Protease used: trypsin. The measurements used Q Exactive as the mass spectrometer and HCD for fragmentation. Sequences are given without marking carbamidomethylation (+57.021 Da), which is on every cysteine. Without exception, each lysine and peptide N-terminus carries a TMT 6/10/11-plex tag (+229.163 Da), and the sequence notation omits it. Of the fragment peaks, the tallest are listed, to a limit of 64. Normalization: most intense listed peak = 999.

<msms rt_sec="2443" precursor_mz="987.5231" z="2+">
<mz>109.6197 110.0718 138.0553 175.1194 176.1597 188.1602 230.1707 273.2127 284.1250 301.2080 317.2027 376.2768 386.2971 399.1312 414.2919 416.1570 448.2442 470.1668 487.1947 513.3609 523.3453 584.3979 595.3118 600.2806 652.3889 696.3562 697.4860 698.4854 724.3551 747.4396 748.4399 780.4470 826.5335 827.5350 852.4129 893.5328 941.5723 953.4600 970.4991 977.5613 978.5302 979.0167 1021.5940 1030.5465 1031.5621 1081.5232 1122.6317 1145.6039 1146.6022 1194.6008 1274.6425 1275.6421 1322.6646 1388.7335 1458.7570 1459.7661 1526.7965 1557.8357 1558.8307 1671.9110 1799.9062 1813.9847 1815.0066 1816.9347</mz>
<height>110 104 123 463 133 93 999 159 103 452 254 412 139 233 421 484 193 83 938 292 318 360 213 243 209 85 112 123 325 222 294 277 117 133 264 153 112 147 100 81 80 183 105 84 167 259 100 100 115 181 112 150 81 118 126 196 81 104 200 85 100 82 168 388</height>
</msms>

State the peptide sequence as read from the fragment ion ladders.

Precursor m/z 987.5231 at 2+ works out to 1973.032 Da neutral mass.

y ions in order from the C-terminus, measured from water plus a proton (19.018):
y1 376.2768: +357.2590 = K(+229.16)
y2 523.3453: +147.0685 = F
y3 652.3889: +129.0436 = E
y4 780.4470: +128.0581 = Q
y5 893.5328: +113.0858 = L/I
y6 1021.5940: +128.0612 = Q
y7 1122.6317: +101.0377 = T
y ion 1526.7965: +404.1648 = an unread stretch
Delta (MH+ - last y): 447.24 = possibly A + M(+15.99), or M + S, after taking off the terminal +229.16

b ions: N-terminus first, starting mass one proton (1.007):
b1 317.2027: +316.1954 = S with the terminal +229.16
b2 448.2442: +131.0415 = M
b3 595.3118: +147.0676 = F
b4 724.3551: +129.0433 = E
b5 852.4129: +128.0578 = Q
b6 953.4600: +101.0471 = T
b7 1081.5232: +128.0632 = Q
b8 1194.6008: +113.0776 = L/I
b9 1322.6646: +128.0638 = Q
Taking water and the last b ion from MH+ leaves 633.36 = an unread stretch

This spectrum was matched to SMFEQTQIQEFK, which has a computed mass of 1973.033 Da. The ladders do not distinguish L from I.

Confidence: 99%
Marked peaks:
- y1, 376.2768
- y2, 523.3453
- y3, 652.3889
- y4, 780.4470
- y5, 893.5328
- y6, 1021.5940
- y7, 1122.6317
- y10, 1526.7965
- b1, 317.2027
- b2, 448.2442
- b3, 595.3118
- b4, 724.3551
- b5, 852.4129
- b6, 953.4600
- b7, 1081.5232
- b8, 1194.6008
- b9, 1322.6646
- a4, 696.3562
- prec-NH3^2+, 979.0167
- tag ion, 230.1707